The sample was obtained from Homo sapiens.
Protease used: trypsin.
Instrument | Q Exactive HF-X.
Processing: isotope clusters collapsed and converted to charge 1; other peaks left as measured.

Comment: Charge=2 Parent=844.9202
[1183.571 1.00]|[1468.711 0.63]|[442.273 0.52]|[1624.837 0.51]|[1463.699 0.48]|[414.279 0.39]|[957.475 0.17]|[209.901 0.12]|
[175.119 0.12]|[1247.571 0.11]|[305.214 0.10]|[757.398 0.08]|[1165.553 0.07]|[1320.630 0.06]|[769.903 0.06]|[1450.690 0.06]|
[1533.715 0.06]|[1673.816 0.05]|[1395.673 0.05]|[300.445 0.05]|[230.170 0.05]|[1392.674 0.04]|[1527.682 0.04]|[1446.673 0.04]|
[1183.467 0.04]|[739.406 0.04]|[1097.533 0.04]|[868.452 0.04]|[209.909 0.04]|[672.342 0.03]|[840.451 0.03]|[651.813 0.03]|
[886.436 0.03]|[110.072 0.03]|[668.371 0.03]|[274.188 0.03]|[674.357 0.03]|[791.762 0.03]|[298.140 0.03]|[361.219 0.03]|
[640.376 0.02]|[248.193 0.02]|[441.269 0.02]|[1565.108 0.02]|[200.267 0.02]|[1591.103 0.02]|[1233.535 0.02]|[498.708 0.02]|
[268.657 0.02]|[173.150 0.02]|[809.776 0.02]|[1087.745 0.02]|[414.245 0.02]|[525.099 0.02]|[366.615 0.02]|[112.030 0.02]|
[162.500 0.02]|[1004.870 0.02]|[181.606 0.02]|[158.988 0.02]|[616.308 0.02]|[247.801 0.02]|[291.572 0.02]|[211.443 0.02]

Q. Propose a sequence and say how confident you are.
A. [TMTpro]-HPEAEM[Oxidation]AQNSVR
Match confidence: 99%
Competing matches: none

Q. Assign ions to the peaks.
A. {"immonium H": 110.07, "y1": 175.12, "y2": 274.19, "int(PEA)": 298.14, "tag ion": 305.21, "y3": 361.22, "a1": 414.28, "b1": 442.27, "a3": 640.38, "b3": 668.37, "y6": 674.36, "b4": 739.41, "y7-CH4SO": 757.40, "a5": 840.45, "b5": 868.45, "y8-CH4SO": 886.44, "y9-CH4SO": 957.48, "y11-CH4SO": 1183.57, "y11": 1247.57}

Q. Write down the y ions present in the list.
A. y1, y2, y3, y6 and y11.

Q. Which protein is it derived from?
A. Junction plakoglobin (JUP, P14923), residues 466 to 477.